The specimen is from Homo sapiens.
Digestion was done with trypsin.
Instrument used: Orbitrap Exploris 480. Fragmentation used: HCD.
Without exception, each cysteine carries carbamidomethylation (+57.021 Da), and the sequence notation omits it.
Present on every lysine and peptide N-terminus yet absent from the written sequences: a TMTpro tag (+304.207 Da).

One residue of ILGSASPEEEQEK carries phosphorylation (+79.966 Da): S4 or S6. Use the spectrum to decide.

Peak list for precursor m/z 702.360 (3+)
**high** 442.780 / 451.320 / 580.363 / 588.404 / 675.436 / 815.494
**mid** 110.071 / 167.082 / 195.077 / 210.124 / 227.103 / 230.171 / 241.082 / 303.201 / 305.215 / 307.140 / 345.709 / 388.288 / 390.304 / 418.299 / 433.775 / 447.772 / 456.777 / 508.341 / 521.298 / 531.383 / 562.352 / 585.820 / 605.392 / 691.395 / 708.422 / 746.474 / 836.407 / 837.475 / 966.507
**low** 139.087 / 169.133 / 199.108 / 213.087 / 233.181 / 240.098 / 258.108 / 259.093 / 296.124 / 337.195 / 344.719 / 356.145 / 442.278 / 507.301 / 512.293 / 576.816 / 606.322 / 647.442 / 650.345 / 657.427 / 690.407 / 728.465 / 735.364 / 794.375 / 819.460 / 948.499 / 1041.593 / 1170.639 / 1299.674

Modified at S6: ILGSAS[+79.9663]PEEEQEK. The fragment evidence, b4 at 675.436 and b5 at 746.474, agrees with S6 but not with S4.

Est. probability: 0.99
Ion assignments: 451.32 y1 | 580.36 y2 | 708.42 y3 | 966.51 y5 | 418.30 b1 | 531.38 b2 | 588.40 b3 | 675.44 b4 | 746.47 b5 | 562.35 y2-H2O | 690.41 y3-H2O | 691.40 y3-NH3 | 345.71 y3-H2O++ | 819.46 y4-H2O | 948.50 y5-H2O | 657.43 b4-H2O | 728.47 b5-H2O | 815.49 b6-H3PO4 | 1041.59 b8-H3PO4 | 1170.64 b9-H3PO4 | 1299.67 b10-H3PO4 | 390.30 a1 | 647.44 a4 | 199.11 PE-CO internal | 227.10 PE internal | 240.10 EQ-H2O internal | 241.08 EE-H2O internal | 258.11 EQ internal | 259.09 EE internal | 356.15 PEE internal | 305.22 cleaved tag